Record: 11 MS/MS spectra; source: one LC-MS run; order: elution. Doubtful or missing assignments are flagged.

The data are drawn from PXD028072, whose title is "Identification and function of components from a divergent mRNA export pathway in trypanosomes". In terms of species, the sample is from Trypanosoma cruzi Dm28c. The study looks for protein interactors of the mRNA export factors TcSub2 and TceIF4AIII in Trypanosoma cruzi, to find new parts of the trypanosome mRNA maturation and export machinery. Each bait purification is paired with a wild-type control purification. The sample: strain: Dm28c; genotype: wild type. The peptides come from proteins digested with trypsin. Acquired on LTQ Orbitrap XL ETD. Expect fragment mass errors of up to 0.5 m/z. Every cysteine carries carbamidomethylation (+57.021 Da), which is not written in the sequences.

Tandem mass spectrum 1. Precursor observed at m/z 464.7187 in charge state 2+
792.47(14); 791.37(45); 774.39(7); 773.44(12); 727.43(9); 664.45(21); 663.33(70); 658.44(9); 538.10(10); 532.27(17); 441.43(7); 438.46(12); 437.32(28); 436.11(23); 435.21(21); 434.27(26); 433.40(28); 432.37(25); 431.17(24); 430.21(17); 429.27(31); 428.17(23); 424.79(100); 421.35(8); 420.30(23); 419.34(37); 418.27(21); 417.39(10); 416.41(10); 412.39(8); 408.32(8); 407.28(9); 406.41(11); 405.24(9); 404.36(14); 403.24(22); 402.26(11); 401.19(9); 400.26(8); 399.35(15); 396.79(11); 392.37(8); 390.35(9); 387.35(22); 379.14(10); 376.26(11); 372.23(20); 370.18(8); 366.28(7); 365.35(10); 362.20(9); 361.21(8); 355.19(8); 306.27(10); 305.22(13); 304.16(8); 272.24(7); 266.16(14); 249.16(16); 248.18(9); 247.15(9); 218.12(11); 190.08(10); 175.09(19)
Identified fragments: 175.09 -> y(1), 304.16 -> y(2), 403.24 -> y(3), 532.27 -> y(4), 663.33 -> y(5), 791.37 -> y(6), 266.16 -> b(2), 248.18 -> b(2)-18, 249.16 -> b(2)-17, 379.14 -> b(3)-18, 664.45 -> y(5) isotope, 792.47 -> y(6) isotope
Interpretation: HQMEVER
ID confidence: 95%
Elemental formula: C37H61N13O13S | Calculated mass: 927.4233 Da | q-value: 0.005

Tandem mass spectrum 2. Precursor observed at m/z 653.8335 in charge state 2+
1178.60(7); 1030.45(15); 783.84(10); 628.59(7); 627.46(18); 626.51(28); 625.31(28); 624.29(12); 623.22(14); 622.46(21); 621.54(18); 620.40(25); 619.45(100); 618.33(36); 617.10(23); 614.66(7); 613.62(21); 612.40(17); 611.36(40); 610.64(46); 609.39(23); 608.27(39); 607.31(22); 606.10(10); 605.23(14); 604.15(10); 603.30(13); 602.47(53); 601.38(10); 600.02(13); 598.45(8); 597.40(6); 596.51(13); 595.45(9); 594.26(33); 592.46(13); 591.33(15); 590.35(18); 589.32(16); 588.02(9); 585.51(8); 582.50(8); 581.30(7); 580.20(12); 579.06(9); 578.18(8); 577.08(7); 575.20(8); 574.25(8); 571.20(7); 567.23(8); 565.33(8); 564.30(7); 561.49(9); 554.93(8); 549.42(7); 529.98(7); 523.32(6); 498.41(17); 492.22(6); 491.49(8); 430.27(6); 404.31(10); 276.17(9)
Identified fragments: 430.27 -> y(4), 561.49 -> y(11)(2+), 1178.60 -> y(12), 523.32 -> b(11)(2+)
Interpretation: KGESSSTSIAPSR
ID confidence: 45%

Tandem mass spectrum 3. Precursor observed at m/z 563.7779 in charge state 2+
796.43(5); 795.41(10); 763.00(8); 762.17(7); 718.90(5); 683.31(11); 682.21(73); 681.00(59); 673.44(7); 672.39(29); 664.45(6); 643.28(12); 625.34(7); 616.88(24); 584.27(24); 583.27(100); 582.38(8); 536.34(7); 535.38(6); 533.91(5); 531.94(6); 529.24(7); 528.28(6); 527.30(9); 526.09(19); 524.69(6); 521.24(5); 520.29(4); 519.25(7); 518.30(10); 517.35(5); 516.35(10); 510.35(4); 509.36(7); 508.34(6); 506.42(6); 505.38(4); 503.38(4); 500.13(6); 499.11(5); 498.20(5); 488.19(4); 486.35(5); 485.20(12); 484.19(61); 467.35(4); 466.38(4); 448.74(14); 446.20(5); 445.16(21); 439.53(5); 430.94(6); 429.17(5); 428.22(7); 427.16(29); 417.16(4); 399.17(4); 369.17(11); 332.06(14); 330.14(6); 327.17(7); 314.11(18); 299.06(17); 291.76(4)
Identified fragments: nothing assigned
Interpretation: no reliable match

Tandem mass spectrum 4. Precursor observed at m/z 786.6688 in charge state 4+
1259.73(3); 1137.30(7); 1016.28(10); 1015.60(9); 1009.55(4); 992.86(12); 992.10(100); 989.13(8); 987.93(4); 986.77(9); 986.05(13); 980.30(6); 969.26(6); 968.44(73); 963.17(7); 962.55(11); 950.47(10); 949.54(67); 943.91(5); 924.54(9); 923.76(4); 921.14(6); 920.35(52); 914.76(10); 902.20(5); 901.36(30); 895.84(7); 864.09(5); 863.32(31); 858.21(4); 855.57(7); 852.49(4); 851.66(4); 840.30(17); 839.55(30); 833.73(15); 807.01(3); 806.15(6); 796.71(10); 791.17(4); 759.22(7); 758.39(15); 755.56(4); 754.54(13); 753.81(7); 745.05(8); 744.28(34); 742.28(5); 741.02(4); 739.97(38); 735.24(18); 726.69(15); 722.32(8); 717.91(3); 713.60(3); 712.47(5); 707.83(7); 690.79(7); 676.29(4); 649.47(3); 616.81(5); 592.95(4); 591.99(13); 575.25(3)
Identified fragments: 591.99 -> y(10)(2+), 855.57 -> y(15)(2+), 1137.30 -> y(20)(2+), 796.71 -> y(21)(3+), 839.55 -> y(22)(3+), 863.32 -> y(23)(3+), 901.36 -> y(24)(3+), 920.35 -> y(25)(3+), 949.54 -> y(26)(3+), 968.44 -> y(27)(3+), 992.10 -> y(28)(3+), 1015.60 -> y(29)(3+), 717.91 -> b(15)(2+), 758.39 -> b(16)-18(2+) or y(20)(3+)
Interpretation: VAAGSGNAENGQLQHVTLVDKQPLREQGVK
ID confidence: 95%
Elemental formula: C133H223N43O45 | Calculated mass: 3142.6483 Da | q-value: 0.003

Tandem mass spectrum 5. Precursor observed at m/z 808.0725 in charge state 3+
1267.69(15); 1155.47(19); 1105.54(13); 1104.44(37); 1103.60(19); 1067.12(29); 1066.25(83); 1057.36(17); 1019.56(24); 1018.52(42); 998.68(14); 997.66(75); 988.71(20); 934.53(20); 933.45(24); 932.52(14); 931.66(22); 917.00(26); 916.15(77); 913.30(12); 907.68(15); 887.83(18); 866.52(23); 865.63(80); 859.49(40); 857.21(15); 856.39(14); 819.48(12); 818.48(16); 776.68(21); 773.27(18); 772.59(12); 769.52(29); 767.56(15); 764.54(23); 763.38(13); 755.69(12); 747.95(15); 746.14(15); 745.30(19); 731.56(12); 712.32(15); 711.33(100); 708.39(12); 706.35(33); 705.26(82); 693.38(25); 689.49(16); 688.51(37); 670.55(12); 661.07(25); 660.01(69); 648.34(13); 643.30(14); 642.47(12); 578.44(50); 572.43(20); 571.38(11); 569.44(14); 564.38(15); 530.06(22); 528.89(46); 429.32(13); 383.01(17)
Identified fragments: 571.38 -> y(5), 670.55 -> y(6), 931.66 -> y(8), 1018.52 -> y(9), 578.44 -> y(10)(2+), 660.01 -> y(11)(2+), 865.63 -> y(15)(2+), 916.15 -> y(16)(2+), 997.66 -> y(17)(2+), 1066.25 -> y(18)(2+), 711.33 -> y(18)(3+), 429.32 -> b(3), 693.38 -> b(5), 1104.44 -> b(9), 1267.69 -> b(10), 932.52 -> y(8) isotope, 1019.56 -> y(9) isotope, 1105.54 -> b(9) isotope
Interpretation: YQHYTPAQDYHSNFVGLILR
ID confidence: 95%
Elemental formula: C112H160N30O31 | Calculated mass: 2421.1866 Da | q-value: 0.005

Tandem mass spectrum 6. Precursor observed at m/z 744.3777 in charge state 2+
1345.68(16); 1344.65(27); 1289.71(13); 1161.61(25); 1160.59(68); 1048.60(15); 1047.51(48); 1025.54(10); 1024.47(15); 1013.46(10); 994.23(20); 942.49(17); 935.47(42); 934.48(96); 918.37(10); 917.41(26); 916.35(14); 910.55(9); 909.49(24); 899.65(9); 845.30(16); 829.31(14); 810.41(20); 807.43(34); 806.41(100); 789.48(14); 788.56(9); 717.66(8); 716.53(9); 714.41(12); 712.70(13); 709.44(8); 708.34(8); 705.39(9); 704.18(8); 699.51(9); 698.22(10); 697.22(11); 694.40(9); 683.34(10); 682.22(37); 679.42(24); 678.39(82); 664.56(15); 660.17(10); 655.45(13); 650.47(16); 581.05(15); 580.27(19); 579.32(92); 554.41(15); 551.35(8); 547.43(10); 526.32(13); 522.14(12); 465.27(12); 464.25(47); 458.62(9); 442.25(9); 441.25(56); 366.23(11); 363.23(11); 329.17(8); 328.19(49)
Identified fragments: nothing assigned
Interpretation: unassigned

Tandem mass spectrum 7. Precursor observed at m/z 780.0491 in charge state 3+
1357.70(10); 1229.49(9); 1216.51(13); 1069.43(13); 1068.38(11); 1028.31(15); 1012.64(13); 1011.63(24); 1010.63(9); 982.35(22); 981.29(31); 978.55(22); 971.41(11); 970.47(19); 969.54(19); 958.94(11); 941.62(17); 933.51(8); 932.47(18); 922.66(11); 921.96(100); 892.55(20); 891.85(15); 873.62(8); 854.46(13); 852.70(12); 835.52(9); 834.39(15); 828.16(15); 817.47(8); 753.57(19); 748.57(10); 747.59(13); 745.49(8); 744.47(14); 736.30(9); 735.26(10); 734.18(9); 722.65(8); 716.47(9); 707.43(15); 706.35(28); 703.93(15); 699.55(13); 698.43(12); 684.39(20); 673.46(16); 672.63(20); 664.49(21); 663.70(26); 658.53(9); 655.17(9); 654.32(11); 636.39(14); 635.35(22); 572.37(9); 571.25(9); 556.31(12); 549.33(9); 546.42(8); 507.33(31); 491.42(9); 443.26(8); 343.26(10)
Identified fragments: 507.33 -> y(4), 635.35 -> y(5), 706.35 -> y(6), 834.39 -> y(7), 981.29 -> y(8), 491.42 -> y(8)(2+), 734.18 -> y(12)(2+), 828.16 -> y(14)(2+), 891.85 -> y(15)(2+), 941.62 -> y(16)(2+), 556.31 -> b(5), 684.39 -> b(6), 1357.70 -> b(12), 852.70 -> b(15)(2+), 546.42 -> y(9)-18(2+), 854.46 -> b(8)-18, 707.43 -> y(6) isotope, 835.52 -> y(7) isotope, 982.35 -> y(8) isotope
Interpretation: IDDIVQSTEDLQFQAQGFQR
ID confidence: 99%
Elemental formula: C101H156N28O36 | Calculated mass: 2337.1237 Da | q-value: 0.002

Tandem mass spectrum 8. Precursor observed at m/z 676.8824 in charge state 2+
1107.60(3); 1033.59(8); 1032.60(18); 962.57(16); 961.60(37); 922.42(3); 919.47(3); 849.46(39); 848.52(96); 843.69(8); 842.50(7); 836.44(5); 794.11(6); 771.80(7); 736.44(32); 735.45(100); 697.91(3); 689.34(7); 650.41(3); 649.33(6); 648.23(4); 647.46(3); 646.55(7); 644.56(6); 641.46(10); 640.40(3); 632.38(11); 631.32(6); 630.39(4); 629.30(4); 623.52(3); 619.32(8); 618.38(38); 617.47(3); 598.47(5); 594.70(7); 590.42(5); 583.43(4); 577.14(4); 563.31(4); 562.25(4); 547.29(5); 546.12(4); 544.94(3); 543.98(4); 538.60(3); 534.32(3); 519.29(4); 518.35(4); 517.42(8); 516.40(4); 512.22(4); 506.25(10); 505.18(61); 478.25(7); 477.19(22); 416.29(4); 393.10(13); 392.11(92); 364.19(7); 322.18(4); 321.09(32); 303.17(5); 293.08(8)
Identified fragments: nothing assigned
Interpretation: unassigned

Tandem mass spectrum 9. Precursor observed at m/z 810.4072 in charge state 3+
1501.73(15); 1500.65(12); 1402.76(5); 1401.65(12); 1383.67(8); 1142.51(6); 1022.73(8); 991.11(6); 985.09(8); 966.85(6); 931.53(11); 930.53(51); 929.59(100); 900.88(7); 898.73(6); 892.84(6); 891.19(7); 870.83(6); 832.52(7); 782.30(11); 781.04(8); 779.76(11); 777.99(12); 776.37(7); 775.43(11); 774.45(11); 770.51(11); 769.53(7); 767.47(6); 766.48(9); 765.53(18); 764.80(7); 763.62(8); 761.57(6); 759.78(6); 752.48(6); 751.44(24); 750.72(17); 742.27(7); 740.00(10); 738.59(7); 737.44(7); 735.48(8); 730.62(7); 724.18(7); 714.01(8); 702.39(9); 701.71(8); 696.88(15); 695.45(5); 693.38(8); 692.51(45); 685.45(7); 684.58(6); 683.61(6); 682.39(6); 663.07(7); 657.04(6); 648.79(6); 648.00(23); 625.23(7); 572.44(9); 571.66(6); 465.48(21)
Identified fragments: 572.44 -> y(5), 685.45 -> y(6), 832.52 -> y(7), 929.59 -> y(8), 465.48 -> y(8)(2+), 1142.51 -> b(10), 1401.65 -> b(13), 701.71 -> b(13)(2+), 1500.65 -> b(14), 750.72 -> b(14)(2+), 1383.67 -> b(13)-18, 692.51 -> b(13)-18(2+), 930.53 -> y(8) isotope, 1402.76 -> b(13) isotope
Interpretation: LGYYLENAMSTSAVPFLPDVNK
ID confidence: 90%
Elemental formula: C111H169N25O34S | Calculated mass: 2428.1984 Da | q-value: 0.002

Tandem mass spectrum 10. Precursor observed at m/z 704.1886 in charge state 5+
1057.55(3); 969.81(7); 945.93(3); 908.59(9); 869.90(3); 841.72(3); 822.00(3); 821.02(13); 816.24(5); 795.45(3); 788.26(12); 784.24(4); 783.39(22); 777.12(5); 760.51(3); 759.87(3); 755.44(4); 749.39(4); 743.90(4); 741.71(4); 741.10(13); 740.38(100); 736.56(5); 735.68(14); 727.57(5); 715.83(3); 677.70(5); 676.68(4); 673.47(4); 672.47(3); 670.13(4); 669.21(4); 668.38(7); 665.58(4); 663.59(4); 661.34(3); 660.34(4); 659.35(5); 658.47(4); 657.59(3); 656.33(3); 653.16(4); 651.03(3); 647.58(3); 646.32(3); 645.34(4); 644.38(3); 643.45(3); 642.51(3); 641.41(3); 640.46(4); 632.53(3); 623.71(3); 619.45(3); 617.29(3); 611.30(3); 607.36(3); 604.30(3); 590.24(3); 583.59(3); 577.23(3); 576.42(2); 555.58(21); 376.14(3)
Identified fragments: 740.38 -> y(14)(2+), 783.39 -> b(8), 555.58 -> y(5) or b(11)(2+), 784.24 -> b(8) isotope
Interpretation: AADAIGFHVARLLSLYATAPPVSPASAQWVIPAR
ID confidence: 60%

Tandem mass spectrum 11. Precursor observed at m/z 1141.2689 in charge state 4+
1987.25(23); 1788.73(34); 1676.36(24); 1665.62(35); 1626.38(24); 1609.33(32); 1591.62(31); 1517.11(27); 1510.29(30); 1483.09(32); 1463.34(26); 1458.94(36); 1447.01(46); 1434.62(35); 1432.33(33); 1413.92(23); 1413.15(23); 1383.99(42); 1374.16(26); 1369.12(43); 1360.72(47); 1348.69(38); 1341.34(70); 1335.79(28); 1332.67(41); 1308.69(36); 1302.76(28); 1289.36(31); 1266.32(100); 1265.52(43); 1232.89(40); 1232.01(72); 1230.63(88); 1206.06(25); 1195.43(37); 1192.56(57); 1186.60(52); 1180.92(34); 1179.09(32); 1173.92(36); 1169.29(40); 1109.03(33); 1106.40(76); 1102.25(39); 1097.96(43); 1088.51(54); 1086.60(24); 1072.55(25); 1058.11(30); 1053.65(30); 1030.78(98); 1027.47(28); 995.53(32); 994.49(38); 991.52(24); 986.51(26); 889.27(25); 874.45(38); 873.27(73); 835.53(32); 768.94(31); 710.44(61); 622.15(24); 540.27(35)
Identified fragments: nothing assigned
Interpretation: not identified